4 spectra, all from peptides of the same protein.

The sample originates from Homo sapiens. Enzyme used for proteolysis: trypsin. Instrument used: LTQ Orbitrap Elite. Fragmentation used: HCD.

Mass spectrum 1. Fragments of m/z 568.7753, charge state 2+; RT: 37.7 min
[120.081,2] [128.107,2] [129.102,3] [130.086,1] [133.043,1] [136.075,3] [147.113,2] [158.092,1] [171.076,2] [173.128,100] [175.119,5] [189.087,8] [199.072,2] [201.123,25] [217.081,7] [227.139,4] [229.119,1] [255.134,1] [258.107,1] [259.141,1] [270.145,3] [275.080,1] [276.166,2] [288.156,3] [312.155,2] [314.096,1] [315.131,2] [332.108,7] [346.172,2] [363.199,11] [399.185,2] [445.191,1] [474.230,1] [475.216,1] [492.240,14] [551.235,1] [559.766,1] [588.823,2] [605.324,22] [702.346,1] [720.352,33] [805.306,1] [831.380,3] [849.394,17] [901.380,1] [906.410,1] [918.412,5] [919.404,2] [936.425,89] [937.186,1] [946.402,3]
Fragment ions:
y1-NH3 158.092
int(ST-H2O) 171.076
a2 173.128
y1 175.119
int(ST) 189.087
int(SE-H2O) 199.072
b2 201.123
int(SE) 217.081
int(DL) 229.119
y2-NH3 259.141
b3-H2O 270.145
y2 276.166
b3 288.156
int(SED-H2O) 314.096
int(SED) 332.108
y3-NH3 346.172
y3 363.199
b4-H2O 399.185
int(LSED) 445.191
y4-H2O 474.230
y4-NH3 475.216
y4 492.240
prec-H2O++ 559.766
y5 605.324
y6-H2O 702.346
y6 720.352
y7-H2O 831.380
y7 849.394
y8-H2O 918.412
y8-NH3 919.404
y8 936.425
Peptide matches:
* SLSEDLESTR (high, 99%)

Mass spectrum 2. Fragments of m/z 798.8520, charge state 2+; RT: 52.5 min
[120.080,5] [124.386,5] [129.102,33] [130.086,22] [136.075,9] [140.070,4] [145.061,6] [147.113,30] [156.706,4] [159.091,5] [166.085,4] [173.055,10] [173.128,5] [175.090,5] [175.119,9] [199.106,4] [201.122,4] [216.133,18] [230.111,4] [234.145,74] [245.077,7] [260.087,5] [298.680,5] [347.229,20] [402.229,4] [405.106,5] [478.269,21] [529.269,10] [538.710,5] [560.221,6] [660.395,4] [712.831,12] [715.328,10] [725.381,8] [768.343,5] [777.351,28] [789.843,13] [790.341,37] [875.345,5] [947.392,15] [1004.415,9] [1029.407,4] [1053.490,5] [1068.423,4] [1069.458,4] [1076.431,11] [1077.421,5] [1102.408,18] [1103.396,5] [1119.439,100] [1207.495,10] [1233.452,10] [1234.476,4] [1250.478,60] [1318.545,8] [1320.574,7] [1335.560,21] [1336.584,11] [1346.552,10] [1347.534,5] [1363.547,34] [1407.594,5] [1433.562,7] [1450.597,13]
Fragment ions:
y1-H2O 129.102
y1-NH3 130.086
a1 145.061
y1 147.113
b1 173.055
int(SL-CO) 173.128
int(SL) 201.122
y2-H2O 216.133
y2 234.145
int(ED) 245.077
b2 260.087
y3 347.229
int(C[Carbamidomethyl]ED) 405.106
y4 478.269
b4 529.269
b9++ 560.221
y12++ 712.831
b6 715.328
prec-H2O++ 789.843
prec-NH3++ 790.341
b8 1004.415
y9 1068.423
b9-NH3 1102.408
b9 1119.439
y10-NH3 1207.495
b10-NH3 1233.452
b10 1250.478
y11-NH3 1320.574
a11 1335.560
b11-NH3 1346.552
b11 1363.547
b12-NH3 1433.562
b12 1450.597
Peptide matches:
* [Carbamyl]-ESLRGEC[Carbamidomethyl]EDMLSK (fairly high, 90%)

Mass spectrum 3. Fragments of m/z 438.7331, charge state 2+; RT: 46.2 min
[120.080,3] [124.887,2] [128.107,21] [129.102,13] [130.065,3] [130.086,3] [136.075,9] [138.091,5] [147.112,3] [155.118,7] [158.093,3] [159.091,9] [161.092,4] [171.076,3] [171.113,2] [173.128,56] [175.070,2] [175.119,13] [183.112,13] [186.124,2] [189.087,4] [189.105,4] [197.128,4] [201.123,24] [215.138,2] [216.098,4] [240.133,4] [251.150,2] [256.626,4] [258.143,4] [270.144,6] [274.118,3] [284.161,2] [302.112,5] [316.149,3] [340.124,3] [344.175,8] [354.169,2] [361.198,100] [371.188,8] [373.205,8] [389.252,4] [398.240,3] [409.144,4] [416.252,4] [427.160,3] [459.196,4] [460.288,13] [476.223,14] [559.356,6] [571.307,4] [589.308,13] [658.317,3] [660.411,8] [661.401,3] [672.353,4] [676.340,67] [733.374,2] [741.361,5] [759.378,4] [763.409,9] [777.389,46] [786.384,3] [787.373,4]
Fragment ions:
y1-NH3 158.093
imm W 159.091
int(TS-CO) 161.092
int(TS-H2O) 171.076
a2 173.128
y1 175.119
b2-H2O 183.112
int(TS) 189.087
b2 201.123
b3-H2O 270.144
int(DW-CO) 274.118
int(DW) 302.112
int(SLD) 316.149
y2 361.198
y3-NH3 459.196
y3 476.223
y4 589.308
y5 676.340
y6-H2O 759.378
y6 777.389
Peptide matches:
* VTSLDWR (high, 99%)

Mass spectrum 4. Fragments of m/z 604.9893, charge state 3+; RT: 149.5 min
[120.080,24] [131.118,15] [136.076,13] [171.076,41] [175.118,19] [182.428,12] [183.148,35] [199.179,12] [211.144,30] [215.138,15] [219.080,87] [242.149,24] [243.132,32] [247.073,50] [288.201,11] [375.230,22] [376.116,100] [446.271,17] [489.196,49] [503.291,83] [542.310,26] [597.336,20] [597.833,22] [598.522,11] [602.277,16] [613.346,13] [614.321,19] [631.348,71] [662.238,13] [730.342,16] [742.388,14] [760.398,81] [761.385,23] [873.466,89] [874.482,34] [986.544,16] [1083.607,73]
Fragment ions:
y1 175.118
int(PL-CO) 183.148
int(PL) 211.144
int(EI-CO) 215.138
a2 219.080
int(LQ) 242.149
int(EI) 243.132
b2 247.073
y2 288.201
y3 375.230
b3 376.116
y4 446.271
b4 489.196
y5 503.291
y10++ 542.310
y11-H2O++ 597.336
y11-NH3++ 597.833
b5 602.277
y6-H2O 613.346
y6-NH3 614.321
y6 631.348
b6 730.342
y7-H2O 742.388
y7 760.398
y8 873.466
y9 986.544
y10 1083.607
Peptide matches:
* DMEILQPLLEQGASLR (high, 99%)

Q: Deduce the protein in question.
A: Multimerin-1 (MMRN1, Q13201).

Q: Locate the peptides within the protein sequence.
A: VTSLDWR (264-270), SLSEDLESTR (415-424), ESLRGECEDMLSK (586-598), DMEILQPLLEQGASLR (645-660).

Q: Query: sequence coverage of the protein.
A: The sequence coverage is 46 of 1228 residues, equal to 4%.